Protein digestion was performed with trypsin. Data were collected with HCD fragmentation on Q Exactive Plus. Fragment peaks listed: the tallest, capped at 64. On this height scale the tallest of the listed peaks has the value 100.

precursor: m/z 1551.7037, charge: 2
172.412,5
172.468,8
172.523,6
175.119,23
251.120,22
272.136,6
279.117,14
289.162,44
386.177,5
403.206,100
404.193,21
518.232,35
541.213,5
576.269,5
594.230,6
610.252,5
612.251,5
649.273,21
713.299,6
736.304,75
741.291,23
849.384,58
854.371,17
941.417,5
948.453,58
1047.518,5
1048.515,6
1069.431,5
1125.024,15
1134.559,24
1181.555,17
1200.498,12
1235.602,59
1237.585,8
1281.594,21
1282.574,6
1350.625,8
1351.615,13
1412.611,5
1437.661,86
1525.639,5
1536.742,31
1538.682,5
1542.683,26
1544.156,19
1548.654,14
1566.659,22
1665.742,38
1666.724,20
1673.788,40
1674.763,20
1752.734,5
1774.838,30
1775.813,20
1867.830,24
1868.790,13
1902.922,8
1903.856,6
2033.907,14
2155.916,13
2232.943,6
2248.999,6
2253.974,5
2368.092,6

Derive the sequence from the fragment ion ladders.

Precursor at m/z 1551.7037 and 2+, hence neutral mass 3101.393 Da.

y fragments, read from the C-terminus, starting with one water and one proton (19.018):
y1 175.119: +156.101 = R
y2 289.162: +114.043 = N
y3 403.206: +114.044 = N
y4 518.232: +115.026 = D
y5 649.273: +131.041 = M
y6 736.304: +87.031 = S
y7 849.384: +113.080 = L/I
y8 948.453: +99.069 = V
y9 1047.518: +99.065 = V
y10 1134.559: +87.041 = S
y11 1235.602: +101.043 = T
y12 1350.625: +115.023 = D
y13 1437.661: +87.036 = S
y14 1536.742: +99.081 = V
y15 1673.788: +137.046 = H
y16 1774.838: +101.050 = T
Delta mass, final y ion to intact peptide (MH+): 1327.56 = a gap, left open

Reading the b ions from the N-terminus, with a proton (1.007) as the start:
b2 279.117: +278.110 = a gap consistent with D + Y, or F + M
b4 541.213: +262.096 = a gap consistent with D + F, or M + M
b5 612.251: +71.038 = A
b6 741.291: +129.040 = E
b7 854.371: +113.080 = L/I
b8 941.417: +87.046 = S
b10 1200.498: +259.081 = a gap consistent with C(+57.02) + V, or M + Q
b? 1566.659: +366.161 = a gap, left open
b? 1665.742: +99.083 = V

Given the precursor mass, the b ion at 1200.498 and the y ion at 1774.838 break bonds that are 128.07 apart: Q

From these steps alone: [278.110 Da][262.096 Da]AELS[259.081 Da]QTHVSDTSVVLSMDNNR. Each L may be isoleucine.

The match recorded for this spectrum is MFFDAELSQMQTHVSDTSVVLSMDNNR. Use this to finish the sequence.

MF accounts for the 278.110 gap (calc. 278.109).
FD accounts for the 262.096 gap (calc. 262.095).
QM accounts for the 259.081 gap (calc. 259.099).
Calculated mass 3101.389 Da; observed 3101.393 Da.

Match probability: 99%
Peak assignments: y3 = 403.206 | y13 = 1437.661 | y6 = 736.304 | y11 = 1235.602 | y8 = 948.453 | y7 = 849.384 | y2 = 289.162 | y15 = 1673.788 | b14 = 1665.742 | y4 = 518.232 | y14 = 1536.742 | y16 = 1774.838 | parent-H2O²⁺ = 1542.683 | y10 = 1134.559 | b16 = 1867.830 | y1 = 175.119 | b6 = 741.291 | b13 = 1566.659 | a2 = 251.120 | y23²⁺ = 1281.594 | y5 = 649.273 | y21²⁺ = 1181.555 | b7 = 854.371 | y20²⁺ = 1125.024 | b2 = 279.117 | y18 = 2033.907 | b13-H2O = 1548.654 | b10 = 1200.498 | y22-NH3²⁺ = 1237.585 | y12 = 1350.625 | y17 = 1902.922 | y9 iso1 = 1048.515 | y20 = 2248.999 | y2-NH3 = 272.136 | b5-H2O = 594.230 | a6 = 713.299 | b8 = 941.417 | b5 = 612.251 | y9 = 1047.518 | b4 = 541.213 | b12-NH3 = 1412.611 | b20 = 2253.974 | y3-NH3 = 386.177 | a13 = 1538.682